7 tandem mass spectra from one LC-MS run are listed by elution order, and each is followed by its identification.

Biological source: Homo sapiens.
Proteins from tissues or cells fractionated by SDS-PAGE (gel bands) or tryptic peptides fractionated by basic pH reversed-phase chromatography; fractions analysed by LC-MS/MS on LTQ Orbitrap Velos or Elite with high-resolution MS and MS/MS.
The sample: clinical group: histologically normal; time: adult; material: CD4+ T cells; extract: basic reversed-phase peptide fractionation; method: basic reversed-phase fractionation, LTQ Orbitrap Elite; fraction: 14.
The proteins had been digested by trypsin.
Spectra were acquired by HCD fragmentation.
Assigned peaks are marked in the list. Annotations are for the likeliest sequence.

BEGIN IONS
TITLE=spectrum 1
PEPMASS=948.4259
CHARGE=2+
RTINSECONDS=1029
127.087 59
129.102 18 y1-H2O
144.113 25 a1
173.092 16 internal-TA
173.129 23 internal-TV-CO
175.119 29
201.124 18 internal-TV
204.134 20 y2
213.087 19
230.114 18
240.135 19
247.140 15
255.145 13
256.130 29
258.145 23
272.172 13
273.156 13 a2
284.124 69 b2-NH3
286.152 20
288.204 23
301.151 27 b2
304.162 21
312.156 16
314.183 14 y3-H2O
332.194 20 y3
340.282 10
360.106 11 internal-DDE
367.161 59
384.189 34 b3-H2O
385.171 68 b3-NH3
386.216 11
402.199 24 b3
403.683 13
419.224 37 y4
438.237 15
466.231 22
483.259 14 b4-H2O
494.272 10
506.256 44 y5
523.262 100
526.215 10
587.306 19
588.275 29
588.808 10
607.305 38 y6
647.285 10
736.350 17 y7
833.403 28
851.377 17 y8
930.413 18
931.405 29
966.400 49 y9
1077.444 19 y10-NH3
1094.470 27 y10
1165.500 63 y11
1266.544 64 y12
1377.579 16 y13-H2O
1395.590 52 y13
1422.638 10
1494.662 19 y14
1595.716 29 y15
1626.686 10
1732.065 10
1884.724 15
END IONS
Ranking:
#1 [Carbamyl]-KETVETAQDDETSSQGK (confidence 98%)

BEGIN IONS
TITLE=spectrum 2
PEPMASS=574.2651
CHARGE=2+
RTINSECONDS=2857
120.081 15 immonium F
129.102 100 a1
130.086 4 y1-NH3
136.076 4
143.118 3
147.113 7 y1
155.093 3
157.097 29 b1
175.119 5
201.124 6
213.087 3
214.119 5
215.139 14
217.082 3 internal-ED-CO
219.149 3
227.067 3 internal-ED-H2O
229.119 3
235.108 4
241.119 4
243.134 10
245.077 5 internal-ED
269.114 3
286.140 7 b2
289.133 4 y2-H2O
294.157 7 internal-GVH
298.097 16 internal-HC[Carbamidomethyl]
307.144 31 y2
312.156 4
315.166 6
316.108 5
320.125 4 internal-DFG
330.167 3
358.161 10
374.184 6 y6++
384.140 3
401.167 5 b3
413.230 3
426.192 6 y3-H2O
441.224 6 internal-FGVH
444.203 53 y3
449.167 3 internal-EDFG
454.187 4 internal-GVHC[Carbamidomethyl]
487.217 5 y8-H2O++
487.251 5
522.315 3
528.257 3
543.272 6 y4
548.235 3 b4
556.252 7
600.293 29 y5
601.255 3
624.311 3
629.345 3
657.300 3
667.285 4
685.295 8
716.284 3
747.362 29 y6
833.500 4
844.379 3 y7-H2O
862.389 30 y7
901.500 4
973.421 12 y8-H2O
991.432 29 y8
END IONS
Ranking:
#1 [Carbamyl]-IEDFGVHC[Carbamidomethyl]K (confidence 99%)

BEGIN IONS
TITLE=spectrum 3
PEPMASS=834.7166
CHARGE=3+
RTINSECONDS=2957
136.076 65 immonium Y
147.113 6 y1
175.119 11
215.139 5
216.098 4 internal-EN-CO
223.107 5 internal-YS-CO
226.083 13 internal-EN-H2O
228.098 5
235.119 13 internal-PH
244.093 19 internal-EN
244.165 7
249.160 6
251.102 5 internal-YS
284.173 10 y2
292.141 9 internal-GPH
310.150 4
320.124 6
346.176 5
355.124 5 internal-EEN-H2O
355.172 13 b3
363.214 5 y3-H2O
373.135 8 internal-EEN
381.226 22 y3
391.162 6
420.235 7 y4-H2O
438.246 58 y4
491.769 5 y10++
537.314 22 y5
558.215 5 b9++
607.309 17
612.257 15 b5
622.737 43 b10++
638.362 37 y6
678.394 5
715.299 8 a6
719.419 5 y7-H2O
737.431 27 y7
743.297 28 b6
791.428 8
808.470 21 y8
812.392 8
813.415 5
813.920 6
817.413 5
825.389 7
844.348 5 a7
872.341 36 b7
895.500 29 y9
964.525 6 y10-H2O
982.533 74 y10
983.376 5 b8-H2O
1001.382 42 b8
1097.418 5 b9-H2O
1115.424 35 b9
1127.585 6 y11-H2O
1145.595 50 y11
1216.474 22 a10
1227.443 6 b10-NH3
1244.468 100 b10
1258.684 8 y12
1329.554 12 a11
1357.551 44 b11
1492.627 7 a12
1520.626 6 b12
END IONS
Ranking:
#1 [Gln->pyro-Glu]-QSRPC[Carbamidomethyl]MEENELYSSAVTVGPHK (confidence 99%)

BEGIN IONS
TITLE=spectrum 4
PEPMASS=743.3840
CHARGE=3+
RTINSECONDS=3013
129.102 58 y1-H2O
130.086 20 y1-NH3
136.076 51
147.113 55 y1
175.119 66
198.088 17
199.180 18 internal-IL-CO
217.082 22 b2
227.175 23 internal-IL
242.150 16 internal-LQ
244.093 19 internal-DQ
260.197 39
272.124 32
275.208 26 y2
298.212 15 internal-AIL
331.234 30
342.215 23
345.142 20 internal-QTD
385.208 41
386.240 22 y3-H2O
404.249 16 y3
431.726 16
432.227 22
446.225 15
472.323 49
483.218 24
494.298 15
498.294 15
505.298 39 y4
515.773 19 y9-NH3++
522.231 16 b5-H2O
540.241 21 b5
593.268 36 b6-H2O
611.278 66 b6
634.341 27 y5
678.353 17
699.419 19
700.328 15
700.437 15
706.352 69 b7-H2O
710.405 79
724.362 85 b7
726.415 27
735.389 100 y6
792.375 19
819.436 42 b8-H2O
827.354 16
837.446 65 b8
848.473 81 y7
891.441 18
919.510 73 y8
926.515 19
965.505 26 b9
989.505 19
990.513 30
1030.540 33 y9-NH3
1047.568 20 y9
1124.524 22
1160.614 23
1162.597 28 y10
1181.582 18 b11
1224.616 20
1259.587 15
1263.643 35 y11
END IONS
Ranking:
#1 ESVSHAILQTDQALTETEKK (confidence 99%)

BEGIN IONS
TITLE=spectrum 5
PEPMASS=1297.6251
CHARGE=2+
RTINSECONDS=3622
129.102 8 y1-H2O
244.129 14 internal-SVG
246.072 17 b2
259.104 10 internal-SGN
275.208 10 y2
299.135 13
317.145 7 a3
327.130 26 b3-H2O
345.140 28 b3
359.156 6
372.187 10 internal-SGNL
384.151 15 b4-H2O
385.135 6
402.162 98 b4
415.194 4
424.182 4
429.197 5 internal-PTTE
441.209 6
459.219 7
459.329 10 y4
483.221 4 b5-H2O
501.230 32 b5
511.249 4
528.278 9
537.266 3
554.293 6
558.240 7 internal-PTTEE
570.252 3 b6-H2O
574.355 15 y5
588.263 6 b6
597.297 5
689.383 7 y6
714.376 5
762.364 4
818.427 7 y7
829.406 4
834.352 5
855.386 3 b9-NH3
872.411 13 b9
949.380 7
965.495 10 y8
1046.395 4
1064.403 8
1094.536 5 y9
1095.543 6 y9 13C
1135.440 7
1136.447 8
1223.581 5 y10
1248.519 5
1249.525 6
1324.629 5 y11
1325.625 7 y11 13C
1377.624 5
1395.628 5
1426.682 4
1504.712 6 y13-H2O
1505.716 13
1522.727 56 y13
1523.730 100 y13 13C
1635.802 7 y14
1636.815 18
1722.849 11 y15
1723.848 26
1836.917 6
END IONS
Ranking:
#1 [Carbamyl]-DSVGVSGNLSLPTTEEFEDDAIKK (confidence 99%)

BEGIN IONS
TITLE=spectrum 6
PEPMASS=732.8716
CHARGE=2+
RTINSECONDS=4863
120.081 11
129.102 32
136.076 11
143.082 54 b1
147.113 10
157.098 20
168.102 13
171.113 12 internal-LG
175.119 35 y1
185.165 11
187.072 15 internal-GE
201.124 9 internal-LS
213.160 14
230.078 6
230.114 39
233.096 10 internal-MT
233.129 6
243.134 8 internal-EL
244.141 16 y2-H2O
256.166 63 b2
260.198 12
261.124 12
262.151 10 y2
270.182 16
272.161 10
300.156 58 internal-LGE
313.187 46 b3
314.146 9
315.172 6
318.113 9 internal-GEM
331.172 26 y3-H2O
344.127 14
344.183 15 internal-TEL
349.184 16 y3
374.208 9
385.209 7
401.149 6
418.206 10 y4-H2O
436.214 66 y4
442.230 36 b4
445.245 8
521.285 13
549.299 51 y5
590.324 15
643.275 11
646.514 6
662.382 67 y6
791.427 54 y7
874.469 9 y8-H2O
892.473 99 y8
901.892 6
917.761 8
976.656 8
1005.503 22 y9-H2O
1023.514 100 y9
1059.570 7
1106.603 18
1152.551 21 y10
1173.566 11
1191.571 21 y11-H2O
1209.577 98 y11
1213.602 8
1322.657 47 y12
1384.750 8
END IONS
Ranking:
#1 [Carbamyl]-VLGEMTELLSSSR (confidence 99%)

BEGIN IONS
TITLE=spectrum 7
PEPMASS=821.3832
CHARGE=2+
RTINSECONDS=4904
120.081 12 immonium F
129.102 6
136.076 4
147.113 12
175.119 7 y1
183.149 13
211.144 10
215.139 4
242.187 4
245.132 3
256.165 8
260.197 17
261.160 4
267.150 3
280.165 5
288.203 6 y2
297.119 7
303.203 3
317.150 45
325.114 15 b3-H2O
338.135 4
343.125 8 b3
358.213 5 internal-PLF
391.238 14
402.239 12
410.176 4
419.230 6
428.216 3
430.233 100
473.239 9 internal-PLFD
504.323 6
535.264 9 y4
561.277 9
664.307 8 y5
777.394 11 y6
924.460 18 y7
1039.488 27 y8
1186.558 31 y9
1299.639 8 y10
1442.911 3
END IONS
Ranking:
#1 [Carbamyl]-DSPLFDFIESC[Carbamidomethyl]LR (confidence 99%)